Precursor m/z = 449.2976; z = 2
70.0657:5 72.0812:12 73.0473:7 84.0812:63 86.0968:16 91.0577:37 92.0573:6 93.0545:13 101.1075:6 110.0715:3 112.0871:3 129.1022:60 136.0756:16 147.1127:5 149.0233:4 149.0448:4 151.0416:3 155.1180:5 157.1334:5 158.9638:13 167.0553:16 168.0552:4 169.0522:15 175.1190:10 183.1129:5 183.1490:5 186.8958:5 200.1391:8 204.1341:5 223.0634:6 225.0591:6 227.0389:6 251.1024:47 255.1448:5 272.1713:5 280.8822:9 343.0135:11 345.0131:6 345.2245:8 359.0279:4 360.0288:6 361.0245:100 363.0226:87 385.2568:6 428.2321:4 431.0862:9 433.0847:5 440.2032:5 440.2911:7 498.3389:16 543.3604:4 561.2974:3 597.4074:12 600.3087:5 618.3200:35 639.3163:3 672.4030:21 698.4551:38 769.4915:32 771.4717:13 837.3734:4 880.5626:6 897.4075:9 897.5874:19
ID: KATVILPR
Reliability: 0.99
Modified residues: none
Molecular formula: C41H76N12O10
Monoisotopic mass: 896.5807 Da
Precursor mass error: -0.1 ppm
Bond coverage: 7 of 7
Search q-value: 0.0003
Protein match: A-type ATP synthase subunit I (atpI, A0A060HN12)
Position in protein: 13-20
Precursor neutral mass: 896.581 Da
Order taken from the database: none
Ion assignments:
m/z 70.0657: Imm-P
m/z 72.0812: Imm-V
m/z 84.0812: Imm-K-NH3
m/z 86.0968: Imm-L/I
m/z 101.1075: a1
m/z 112.0871: Imm-R-NH3
m/z 175.1190: y1
m/z 183.1129: b2-NH3
m/z 200.1391: b2
m/z 255.1448: y2-NH3
m/z 272.1713: y2
m/z 385.2568: y3
m/z 440.2911: precursor-H2O++
m/z 498.3389: y4
m/z 597.4074: y5
m/z 698.4551: y6
m/z 769.4915: y7
m/z 897.5874: precursor

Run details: organism=Nitrososphaera viennensis EN76. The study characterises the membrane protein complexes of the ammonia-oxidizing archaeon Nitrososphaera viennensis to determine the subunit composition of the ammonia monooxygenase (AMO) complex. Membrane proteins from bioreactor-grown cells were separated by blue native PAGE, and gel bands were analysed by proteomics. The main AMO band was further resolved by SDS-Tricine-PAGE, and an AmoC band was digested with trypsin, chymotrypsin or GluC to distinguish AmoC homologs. Protein digestion was performed with trypsin. Instrument used: Q Exactive HF. Fragments with a clear isotope pattern were recalculated as singly charged ions.